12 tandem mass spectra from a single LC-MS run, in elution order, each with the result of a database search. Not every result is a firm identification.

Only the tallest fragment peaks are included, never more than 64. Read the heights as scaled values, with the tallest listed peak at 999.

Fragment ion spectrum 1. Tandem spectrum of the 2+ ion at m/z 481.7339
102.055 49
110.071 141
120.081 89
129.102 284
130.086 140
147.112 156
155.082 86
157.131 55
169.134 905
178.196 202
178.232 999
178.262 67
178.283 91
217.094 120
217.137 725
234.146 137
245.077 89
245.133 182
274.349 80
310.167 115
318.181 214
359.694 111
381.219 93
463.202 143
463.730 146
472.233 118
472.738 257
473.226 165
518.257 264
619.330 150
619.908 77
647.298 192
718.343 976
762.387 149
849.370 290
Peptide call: EDVHTFSK [0.75]
Peak assignments:
129.102  y(1)-H2O
472.738  precursor-H2O++
473.226  precursor-NH3++
147.112  y(1)
619.330  y(5)
463.202  b(4)-H2O
110.071  imm H
130.086  y(1)-NH3
234.146  y(2)
310.167  y(5)++
359.694  y(6)++
381.219  y(3)
120.081  imm F
245.077  b(2)
102.055  a(1)

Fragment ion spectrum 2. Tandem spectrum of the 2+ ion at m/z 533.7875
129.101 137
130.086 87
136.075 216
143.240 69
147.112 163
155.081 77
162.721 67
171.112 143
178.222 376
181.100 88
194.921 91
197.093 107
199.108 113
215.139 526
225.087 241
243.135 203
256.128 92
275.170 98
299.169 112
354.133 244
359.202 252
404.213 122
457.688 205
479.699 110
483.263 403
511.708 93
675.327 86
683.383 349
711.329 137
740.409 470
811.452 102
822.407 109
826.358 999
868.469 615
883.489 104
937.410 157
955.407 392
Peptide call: TPGAGPVQPSR [0.98]
PTMs: none | Theoretical neutral mass: 1065.5567 Da | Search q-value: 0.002 | Residues the ladder does not order: P6-Q8, P9-R11
Peak assignments:
868.469  y(9)
740.409  y(7)
483.263  y(10)++
683.383  y(6)
359.202  y(3)
171.112  a(2)
199.108  b(2)
811.452  y(8)
256.128  b(3)
181.100  b(2)-H2O

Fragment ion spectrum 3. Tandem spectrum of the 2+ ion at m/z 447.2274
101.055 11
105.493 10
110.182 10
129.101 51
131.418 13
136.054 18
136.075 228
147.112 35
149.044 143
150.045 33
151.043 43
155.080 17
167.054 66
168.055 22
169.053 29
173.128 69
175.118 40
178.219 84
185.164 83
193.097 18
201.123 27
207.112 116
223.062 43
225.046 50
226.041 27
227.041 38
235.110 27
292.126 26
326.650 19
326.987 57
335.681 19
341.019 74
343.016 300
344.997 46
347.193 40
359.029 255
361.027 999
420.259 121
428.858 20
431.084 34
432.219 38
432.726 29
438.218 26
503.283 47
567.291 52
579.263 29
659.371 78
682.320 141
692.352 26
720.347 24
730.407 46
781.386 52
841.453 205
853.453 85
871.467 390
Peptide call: no peptide assigned

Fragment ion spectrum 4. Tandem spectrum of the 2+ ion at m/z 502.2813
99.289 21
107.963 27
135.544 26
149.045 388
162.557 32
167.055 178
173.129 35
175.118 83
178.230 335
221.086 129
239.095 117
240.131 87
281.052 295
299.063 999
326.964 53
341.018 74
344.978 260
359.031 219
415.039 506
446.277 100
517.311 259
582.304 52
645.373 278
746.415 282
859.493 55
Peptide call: GSLTQAATVR [0.98]
PTMs: none | Theoretical neutral mass: 1002.5458 Da | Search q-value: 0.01 | Residues the ladder does not order: G1-S2, A7-V9
Peak assignments:
746.415  y(7)
645.373  y(6)
517.311  y(5)
446.277  y(4)
240.131  b(3)-H2O
175.118  y(1)
859.493  y(8)

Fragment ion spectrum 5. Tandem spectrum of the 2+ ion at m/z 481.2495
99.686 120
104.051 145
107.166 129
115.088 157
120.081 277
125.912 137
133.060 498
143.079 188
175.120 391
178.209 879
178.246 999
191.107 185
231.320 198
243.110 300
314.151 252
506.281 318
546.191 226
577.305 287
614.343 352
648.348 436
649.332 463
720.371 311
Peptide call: GANAAAMSLR [0.90]
PTMs: none | Theoretical neutral mass: 960.4811 Da | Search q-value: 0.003 | Residues the ladder does not order: G1-N3, M7-L9
Peak assignments:
648.348  y(6)
175.120  y(1)
506.281  y(4)
243.110  b(3)
577.305  y(5)
314.151  b(4)
104.051  imm M

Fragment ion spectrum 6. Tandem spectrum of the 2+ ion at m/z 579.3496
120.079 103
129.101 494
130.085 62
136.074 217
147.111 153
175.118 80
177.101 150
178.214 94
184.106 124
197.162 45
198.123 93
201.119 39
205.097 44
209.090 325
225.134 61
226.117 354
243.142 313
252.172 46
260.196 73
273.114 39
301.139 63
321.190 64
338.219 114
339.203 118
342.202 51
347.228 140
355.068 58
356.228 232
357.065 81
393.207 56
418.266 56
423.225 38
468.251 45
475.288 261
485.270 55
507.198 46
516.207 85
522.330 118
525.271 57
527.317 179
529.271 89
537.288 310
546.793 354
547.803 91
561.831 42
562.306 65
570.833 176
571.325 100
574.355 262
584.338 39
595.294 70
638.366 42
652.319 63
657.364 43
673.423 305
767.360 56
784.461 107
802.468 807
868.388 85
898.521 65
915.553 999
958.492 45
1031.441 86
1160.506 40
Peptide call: NKLDVVAASLK [0.98]
PTMs: none | Theoretical neutral mass: 1156.6816 Da | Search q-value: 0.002 | Residues the ladder does not order: D4-A7
Peak assignments:
915.553  y(9)
802.468  y(8)
129.101  y(1)-H2O
226.117  b(2)-NH3
243.142  b(2)
356.228  b(3)
570.833  precursor-NH3++
147.111  y(1)
347.228  y(3)
522.330  y(10)++
339.203  b(3)-NH3
338.219  b(3)-H2O
784.461  y(8)-H2O
260.196  y(2)
898.521  y(9)-NH3
130.085  y(1)-NH3
225.134  b(2)-H2O
418.266  y(4)

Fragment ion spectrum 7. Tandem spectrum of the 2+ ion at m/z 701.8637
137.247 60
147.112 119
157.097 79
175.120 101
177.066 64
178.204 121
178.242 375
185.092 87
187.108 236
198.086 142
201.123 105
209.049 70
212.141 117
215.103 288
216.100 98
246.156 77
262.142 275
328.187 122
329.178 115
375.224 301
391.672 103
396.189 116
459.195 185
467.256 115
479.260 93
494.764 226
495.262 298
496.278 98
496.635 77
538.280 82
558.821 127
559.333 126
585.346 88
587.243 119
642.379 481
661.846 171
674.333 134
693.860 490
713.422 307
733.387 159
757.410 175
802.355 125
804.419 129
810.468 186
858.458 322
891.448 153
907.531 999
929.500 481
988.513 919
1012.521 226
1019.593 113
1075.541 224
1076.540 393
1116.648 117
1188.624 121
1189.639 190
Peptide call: DVLSPSASGESVVR [0.98]
PTMs: none | Theoretical neutral mass: 1401.7100 Da | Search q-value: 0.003 | Residues the ladder does not order: D1-V2, S8-V13
Peak assignments:
988.513  y(10)
215.103  b(2)
187.108  a(2)
494.764  y(10)++
1075.541  y(11)
733.387  y(7)
891.448  y(9)
198.086  internal-ASG-H2O
804.419  y(8)
328.187  b(3)
1188.624  y(12)
175.120  y(1)
216.100  internal-ASG
538.280  y(11)++

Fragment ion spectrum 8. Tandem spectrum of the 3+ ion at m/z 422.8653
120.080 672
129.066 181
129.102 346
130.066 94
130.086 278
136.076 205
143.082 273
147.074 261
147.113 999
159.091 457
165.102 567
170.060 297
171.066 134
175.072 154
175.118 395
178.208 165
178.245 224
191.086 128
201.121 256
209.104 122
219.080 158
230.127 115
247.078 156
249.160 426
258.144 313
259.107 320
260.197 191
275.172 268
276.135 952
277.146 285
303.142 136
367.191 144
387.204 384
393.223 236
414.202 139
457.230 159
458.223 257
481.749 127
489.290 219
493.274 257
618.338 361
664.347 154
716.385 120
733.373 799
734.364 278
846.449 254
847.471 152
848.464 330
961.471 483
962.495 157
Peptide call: SSMDLDEWKR [0.98]
PTMs: none | Theoretical neutral mass: 1265.5710 Da | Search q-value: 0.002 | Residues the ladder does not order: W8-K9
Peak assignments:
733.373  y(5)
961.471  y(7)
159.091  imm W
175.118  y(1)
618.338  y(4)
147.074  a(2)
846.449  y(6)
489.290  y(3)
175.072  b(2)
367.191  y(5)++

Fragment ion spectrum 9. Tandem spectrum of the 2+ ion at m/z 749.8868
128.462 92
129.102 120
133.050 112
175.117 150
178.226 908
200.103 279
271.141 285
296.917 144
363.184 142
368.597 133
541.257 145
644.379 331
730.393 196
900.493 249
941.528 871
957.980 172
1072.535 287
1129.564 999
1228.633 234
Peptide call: AGAAVGGDAVDLAANAR [0.90]
PTMs: none | Theoretical neutral mass: 1497.7536 Da | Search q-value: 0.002 | Residues the ladder does not order: A1-A3, G7-D8, A9-V10, D11-A16
Peak assignments:
1129.564  y(12)
1072.535  y(11)
271.141  b(4)
200.103  b(3)
900.493  y(9)
1228.633  y(13)
730.393  y(7)
175.117  y(1)

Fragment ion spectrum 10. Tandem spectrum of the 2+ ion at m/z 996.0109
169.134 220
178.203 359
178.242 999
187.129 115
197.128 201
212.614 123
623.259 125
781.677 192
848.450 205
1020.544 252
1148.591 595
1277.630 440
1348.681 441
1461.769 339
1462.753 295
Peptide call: FDAPVLAEGATAGTETSVVR [0.90]
PTMs: none | Theoretical neutral mass: 1990.0007 Da | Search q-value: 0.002 | Residues the ladder does not order: F1-V5, G9-A10, T11-A12, G13-R20
Peak assignments:
1148.591  y(12)
1348.681  y(14)
1277.630  y(13)
1461.769  y(15)
1020.544  y(10)
169.134  internal-PV-CO
848.450  y(8)
197.128  internal-PV

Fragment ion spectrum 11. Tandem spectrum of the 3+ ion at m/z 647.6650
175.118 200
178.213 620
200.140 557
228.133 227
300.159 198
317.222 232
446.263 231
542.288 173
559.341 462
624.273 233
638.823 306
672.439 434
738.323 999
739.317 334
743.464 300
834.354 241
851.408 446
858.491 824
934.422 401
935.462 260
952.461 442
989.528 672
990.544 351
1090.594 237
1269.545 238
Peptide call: NIAH[+15.9949]DGNLTMDAIIEVAK [0.99]
PTMs: oxidation on H4 | Theoretical neutral mass: 1939.9673 Da | Residues the ladder does not order: N1-I2, A3-G6, V16-K18
Peak assignments:
738.323  b(7)
858.491  y(8)
989.528  y(9)
200.140  a(2)
559.341  y(5)
851.408  b(8)
952.461  b(9)
672.439  y(6)
934.422  b(9)-H2O
743.464  y(7)
1269.545  b(12)
1090.594  y(10)
624.273  b(6)
317.222  y(3)
446.263  y(4)
228.133  b(2)

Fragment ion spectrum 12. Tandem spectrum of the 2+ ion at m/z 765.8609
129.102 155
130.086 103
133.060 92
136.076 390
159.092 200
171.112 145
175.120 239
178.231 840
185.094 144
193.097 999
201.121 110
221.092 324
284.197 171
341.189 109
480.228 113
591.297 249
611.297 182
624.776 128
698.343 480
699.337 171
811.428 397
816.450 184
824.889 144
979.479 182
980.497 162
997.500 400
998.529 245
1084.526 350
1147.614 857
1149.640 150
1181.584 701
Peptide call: GYEPSWLSETFSK [0.99]
PTMs: none | Theoretical neutral mass: 1529.7038 Da | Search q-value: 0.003 | Residues the ladder does not order: G1-Y2, E9-K13
Peak assignments:
193.097  a(2)
1181.584  y(10)
698.343  y(6)
997.500  y(8)
811.428  y(7)
136.076  imm Y
1084.526  y(9)
221.092  b(2)
591.297  y(10)++
159.092  imm W
611.297  y(5)
979.479  y(8)-H2O
129.102  y(1)-H2O
185.094  internal-PS
130.086  y(1)-NH3

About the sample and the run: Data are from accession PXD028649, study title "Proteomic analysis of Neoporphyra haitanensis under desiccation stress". organism=Pyropia haitanensis. Peptides were produced with trypsin as the protease. MS instrument: Orbitrap Fusion Lumos | fragmentation: HCD.